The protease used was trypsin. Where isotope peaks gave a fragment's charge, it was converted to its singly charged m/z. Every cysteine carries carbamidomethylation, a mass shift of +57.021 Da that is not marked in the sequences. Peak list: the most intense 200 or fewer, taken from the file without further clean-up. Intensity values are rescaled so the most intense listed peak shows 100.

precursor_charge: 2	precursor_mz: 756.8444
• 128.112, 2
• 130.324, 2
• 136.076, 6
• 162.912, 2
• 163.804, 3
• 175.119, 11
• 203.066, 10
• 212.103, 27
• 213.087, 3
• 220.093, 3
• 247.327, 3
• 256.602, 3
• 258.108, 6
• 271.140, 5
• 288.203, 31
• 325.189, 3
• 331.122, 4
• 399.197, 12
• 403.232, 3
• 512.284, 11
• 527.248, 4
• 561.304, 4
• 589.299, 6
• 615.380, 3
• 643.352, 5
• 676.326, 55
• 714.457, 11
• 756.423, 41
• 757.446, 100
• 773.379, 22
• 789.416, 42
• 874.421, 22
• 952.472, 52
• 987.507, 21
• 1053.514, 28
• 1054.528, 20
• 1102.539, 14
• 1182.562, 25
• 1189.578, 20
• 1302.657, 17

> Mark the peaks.
y1 175.119; y2 288.203; y3 403.232; y5 589.299; y6 676.326; y7 789.416; y8 952.472; y9 1053.514; y10 1182.562; b2 203.066; b3 331.122; int(QE) 258.108; immonium Y 136.076

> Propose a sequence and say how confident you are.
SDQETYLSADDLR
Confidence: 99%
Close rivals: none close

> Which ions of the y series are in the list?
y1, y2, y3, y5, y6, y7, y8, y9 and y10.

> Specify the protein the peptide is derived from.
Serine/threonine-protein phosphatase 2A 55 kDa regulatory subunit B (LOC118270223, A0A9R0DVN8, Spodoptera frugiperda), residues 232 to 244; the same sequence is also encoded elsewhere (other genes: 2).